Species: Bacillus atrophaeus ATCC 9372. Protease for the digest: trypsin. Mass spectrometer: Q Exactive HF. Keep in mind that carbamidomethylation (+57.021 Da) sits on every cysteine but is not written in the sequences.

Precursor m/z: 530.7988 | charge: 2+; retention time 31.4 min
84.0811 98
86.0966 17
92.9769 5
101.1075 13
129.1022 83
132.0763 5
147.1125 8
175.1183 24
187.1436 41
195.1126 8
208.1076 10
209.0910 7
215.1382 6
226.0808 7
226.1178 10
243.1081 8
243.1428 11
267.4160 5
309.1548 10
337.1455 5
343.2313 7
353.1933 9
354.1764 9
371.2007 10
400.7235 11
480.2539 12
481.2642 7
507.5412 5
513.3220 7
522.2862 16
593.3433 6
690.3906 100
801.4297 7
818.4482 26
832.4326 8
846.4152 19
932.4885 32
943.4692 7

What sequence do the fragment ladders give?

The precursor sits at m/z 530.7988 with charge 2+, so the neutral mass is 1059.583 Da.

Reading from the C-terminal end, the y series starts at water plus a proton (19.018):
y1 175.1183: +156.1005 = R
y ion 480.2539: +305.1356 = an unresolved gap
y ion 593.3433: +113.0894 = L/I
y ion 690.3906: +97.0473 = P
y ion 818.4482: +128.0576 = Q
y ion 932.4885: +114.0403 = N
Interval from the last y ion to the full peptide (MH+): 128.10 = K

Stepping through the b ions from the N-terminus, beginning from a proton (1.007):
b2 243.1428: +242.1355 = a gap that fits E + L/I, or K + N (order open)
b3 371.2007: +128.0579 = Q

Putting the steps together: KNQPL(305.1356 Da)R. This is not a full sequence. Read L as L or I.

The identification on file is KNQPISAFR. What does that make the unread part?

305.1356: SAF, 305.138 by calculation
The peptide's calculated mass is 1059.583 Da.

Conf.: almost certain, 99%
What each peak is:
84.08 → Imm-K-17
86.10 → Imm-L/I
101.11 → a1
175.12 → y1
226.12 → b2-17
243.11 → int. NQ
243.14 → b2
353.19 → b3-18
354.18 → b3-17
371.20 → b3
400.72 → y7-18^2+
480.25 → y4
522.29 → parent-17^2+
593.34 → y5
690.39 → y6
801.43 → y7-17
818.45 → y7
932.49 → y8